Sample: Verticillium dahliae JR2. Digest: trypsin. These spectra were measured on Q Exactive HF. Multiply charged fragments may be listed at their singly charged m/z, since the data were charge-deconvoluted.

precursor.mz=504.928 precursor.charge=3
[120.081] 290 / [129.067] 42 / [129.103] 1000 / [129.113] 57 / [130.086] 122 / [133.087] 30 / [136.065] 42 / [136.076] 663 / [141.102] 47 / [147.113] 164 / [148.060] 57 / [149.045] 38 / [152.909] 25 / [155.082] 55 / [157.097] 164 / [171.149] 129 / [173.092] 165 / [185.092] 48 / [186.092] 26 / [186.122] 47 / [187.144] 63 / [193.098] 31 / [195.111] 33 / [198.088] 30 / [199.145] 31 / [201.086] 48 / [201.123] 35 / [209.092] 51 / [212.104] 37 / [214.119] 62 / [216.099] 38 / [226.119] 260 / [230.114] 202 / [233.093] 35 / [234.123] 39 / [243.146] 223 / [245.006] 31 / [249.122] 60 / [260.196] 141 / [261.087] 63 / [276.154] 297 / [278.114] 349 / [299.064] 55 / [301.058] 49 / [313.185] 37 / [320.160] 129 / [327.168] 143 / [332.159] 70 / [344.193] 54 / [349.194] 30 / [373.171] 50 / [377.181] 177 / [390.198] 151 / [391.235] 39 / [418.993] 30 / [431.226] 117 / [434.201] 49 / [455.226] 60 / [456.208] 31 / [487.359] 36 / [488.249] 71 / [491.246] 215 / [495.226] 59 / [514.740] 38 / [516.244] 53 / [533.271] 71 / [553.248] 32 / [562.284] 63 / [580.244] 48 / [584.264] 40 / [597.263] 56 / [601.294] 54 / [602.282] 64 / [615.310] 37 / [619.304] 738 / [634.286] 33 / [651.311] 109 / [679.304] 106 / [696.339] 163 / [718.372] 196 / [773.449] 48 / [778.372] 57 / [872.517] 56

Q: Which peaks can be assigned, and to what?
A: 148.06 -> y1; 276.15 -> y2; 390.20 -> y3; 491.25 -> y4; 562.28 -> y5; 619.30 -> y6; 718.37 -> y7; 278.11 -> b2; 377.18 -> b3; 533.27 -> b5; 696.34 -> b6; 373.17 -> y3-NH3; 601.29 -> y6-H2O; 602.28 -> y6-NH3; 261.09 -> b2-NH3; 516.24 -> b5-NH3; 679.30 -> b6-NH3; 778.37 -> b7-NH3; 212.10 -> int(GAT-H2O); 230.11 -> int(GAT); 313.19 -> int(NVV); 320.16 -> int(VGY); 344.19 -> int(TNK); 136.08 -> immonium Y

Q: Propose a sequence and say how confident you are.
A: YNVVGYVVGATNKE
Conf.: 99%

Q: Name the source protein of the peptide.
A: Cytochrome b5 heme-binding domain-containing protein (BJF96_g7278, A0A2J8CLS5), residues 108 to 121.

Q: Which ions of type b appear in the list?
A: b2, b3, b5 and b6.

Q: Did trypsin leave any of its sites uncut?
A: Missed after K13; count 1.